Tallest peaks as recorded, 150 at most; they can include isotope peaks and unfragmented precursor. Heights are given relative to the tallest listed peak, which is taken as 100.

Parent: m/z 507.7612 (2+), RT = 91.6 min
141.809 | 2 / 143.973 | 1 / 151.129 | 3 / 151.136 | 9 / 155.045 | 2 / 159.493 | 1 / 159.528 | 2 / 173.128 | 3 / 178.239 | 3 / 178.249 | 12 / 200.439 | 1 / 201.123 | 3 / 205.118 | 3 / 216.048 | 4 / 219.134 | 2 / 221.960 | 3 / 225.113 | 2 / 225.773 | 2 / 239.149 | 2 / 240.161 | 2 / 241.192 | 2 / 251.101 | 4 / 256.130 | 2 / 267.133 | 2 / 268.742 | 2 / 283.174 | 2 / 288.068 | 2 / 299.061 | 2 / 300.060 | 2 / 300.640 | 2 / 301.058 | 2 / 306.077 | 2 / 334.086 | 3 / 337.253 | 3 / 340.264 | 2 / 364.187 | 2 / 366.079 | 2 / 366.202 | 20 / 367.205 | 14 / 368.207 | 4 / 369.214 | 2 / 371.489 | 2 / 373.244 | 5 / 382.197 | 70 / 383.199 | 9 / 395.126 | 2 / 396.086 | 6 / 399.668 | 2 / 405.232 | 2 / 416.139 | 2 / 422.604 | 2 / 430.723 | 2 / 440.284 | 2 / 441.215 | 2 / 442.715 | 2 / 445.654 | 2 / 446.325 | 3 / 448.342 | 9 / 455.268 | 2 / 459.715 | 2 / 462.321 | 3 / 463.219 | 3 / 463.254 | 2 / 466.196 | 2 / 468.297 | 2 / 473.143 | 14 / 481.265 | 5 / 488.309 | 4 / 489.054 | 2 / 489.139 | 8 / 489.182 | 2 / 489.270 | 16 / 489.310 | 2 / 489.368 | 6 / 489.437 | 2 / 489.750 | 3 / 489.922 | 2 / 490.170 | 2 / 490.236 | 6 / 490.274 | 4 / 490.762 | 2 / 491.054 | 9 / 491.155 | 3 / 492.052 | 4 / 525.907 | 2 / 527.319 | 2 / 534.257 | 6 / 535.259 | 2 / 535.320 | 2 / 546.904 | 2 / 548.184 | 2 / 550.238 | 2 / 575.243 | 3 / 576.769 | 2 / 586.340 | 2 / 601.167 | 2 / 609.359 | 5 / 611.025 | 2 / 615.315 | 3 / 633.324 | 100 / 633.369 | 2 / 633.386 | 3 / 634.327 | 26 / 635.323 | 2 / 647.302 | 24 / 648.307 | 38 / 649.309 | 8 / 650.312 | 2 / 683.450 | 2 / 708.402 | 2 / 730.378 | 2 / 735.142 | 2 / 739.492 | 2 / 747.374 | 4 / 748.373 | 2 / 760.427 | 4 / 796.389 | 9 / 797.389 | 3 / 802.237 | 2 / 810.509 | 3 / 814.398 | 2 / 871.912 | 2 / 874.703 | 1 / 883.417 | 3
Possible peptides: {"SLFDAVYSL": "very high"}
Precursor error: +0.9 ppm | Explained intensity: 39% | Species: Homo sapiens | Observed mass: 1013.508 Da | Residues whose order the peaks leave open: S1-L2, F3-D4
Fragment ions: 219.134 y2, 382.197 y3, 481.265 y4, 814.398 y7, 201.123 b2, 463.219 b4, 534.257 b5, 633.324 b6, 796.389 b7, 883.417 b8, 364.187 y3-H2O, 463.254 y4-H2O, 615.315 b6-H2O, 173.128 a2, 383.199 y3 M+1, 535.259 b5 M+1, 634.327 b6 M+1, 797.389 b7 M+1

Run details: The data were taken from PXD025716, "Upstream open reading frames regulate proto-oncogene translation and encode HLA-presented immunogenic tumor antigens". The sample originates from Homo sapiens. Sample conditions: material: CD34-enriched hematopoietic progenitor cells from mobilized blood; clinical group: benign (no hematological malignancy); extract: HLA class I peptides (W6/32 immunoaffinity); method: nano-LC-MS/MS, Orbitrap Fusion Lumos, CID, positive. The analysis was done without digesting the sample with a protease. The fragmentation method was CID.